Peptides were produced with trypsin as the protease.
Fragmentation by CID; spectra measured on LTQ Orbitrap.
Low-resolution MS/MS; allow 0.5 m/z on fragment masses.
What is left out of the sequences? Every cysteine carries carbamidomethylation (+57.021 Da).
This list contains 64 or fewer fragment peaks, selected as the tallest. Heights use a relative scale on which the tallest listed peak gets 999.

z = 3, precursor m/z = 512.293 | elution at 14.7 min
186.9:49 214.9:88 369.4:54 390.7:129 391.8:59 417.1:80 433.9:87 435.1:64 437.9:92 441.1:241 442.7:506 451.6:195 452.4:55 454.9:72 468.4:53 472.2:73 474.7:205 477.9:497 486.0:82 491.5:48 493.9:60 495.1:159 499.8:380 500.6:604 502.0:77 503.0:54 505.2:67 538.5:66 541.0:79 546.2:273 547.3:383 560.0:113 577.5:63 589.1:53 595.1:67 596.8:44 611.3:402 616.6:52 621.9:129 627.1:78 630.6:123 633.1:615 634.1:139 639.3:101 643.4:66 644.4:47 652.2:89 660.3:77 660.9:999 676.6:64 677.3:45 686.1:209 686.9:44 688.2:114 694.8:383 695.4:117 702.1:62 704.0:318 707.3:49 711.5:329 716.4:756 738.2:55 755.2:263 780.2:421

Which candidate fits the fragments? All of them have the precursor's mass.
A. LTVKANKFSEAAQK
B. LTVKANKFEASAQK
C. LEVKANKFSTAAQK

Answer: A

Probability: 99%
Peak labels: 214.9 b2+, 390.7 y7++, 417.1 y4+, 441.1 y12+++, 442.7 b8-H2O++, 451.6 b8++, 474.7 y13+++, 495.1 b9++ or b5-H2O+, 546.2 y5+, 547.3 y10++, 560.0 b10++, 611.3 y11++, 621.9 b12-H2O++, 627.1 b6+, 630.6 b12++, 633.1 y6+, 634.1 y6+ iso1, 660.9 y12++, 694.8 b13++, 711.5 y13++, 755.2 b7+, 780.2 y7+